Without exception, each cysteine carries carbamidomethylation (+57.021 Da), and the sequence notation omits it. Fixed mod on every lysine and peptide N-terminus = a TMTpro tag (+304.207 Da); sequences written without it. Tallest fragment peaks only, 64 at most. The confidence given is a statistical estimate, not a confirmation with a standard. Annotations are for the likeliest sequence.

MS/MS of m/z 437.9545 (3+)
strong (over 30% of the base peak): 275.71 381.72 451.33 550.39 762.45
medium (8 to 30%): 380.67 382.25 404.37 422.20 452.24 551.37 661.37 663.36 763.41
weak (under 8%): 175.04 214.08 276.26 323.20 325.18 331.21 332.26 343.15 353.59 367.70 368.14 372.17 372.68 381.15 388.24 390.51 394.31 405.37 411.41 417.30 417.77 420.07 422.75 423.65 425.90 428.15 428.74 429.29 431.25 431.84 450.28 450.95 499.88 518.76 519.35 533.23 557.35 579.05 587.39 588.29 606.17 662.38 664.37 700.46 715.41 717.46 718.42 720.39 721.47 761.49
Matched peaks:
275.71 → y2++
381.72 → b5++
422.20 → b6-H2O++
451.33 → y1
452.24 → y1 isotope
519.35 → b2
550.39 → y2
551.37 → y2 isotope
663.36 → b4
664.37 → b4 isotope
762.45 → b5
763.41 → b5 isotope
Candidate: TLSGVVK (prob. 75%)
Precursor neutral mass: 1310.842 Da

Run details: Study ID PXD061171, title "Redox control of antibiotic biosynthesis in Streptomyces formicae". The sample comes from Streptomyces formicae. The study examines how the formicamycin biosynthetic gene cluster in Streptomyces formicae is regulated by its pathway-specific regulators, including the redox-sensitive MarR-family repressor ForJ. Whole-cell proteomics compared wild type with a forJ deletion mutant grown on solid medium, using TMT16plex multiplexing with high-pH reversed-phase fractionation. Experimental condition: material: whole-cell biomass; medium: SFM agar; time: 5 days growth. The sample was digested using trypsin. Acquisition details: instrument Orbitrap Eclipse, fragmentation CID. Fragment tolerance: 0.5 m/z.